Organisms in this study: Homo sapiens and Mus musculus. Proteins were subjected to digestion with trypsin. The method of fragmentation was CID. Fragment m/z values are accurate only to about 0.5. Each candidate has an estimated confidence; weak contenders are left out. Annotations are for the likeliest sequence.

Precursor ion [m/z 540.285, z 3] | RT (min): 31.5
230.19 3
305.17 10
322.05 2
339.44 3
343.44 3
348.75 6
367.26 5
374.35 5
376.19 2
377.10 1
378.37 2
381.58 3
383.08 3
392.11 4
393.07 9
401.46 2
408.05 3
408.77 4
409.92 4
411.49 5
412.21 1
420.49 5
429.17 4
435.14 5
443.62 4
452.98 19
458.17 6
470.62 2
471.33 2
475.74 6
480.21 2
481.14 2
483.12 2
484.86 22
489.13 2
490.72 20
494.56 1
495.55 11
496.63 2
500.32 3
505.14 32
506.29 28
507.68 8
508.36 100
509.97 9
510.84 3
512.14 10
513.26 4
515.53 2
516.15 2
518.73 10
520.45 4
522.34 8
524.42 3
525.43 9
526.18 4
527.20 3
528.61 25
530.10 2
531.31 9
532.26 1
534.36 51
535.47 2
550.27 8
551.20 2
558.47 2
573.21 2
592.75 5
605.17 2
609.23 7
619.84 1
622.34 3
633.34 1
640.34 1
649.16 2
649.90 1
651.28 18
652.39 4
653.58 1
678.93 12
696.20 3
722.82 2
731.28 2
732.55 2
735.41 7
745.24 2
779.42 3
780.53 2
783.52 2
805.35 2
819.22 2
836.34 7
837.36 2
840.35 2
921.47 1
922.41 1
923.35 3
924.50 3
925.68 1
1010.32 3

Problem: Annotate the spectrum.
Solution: 435.14 (y3 +IFR), 550.27 (y4 +D), 651.28 (y5 +T), 779.42 (y6 +Q), 836.34 (y7 +G), 923.35 (y8 +S), 1010.32 (y9 +S), 367.26 (b1 +(tmt)-H), 480.21 (b2 +L), 609.23 (b3 +E), 696.20 (b4 +S), 484.86 (b7++ +SGQ), 592.75 (b9++ +TD), 722.82 (b11++ +IF), 305.17 (b3++ or y2-NH3), 534.36 (p-H2O+++), 551.20 (y4 isotope), 652.39 (y5 isotope), 780.53 (y6 isotope), 837.36 (y7 isotope)

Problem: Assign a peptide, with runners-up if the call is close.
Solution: (tmt)-HLESSGQTDIFR (0.99)

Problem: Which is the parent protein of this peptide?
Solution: Spermatogenesis-defective protein 39 homolog (Vipas39, Q8BGQ1, Mus musculus), residues 307 to 318.

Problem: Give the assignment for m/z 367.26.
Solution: m/z: 367.26 | Ion: b1 | Description: the first residue (H), charge 1+

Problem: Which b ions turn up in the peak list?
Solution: b1, b2, b3, b4, b7, b9 and b11.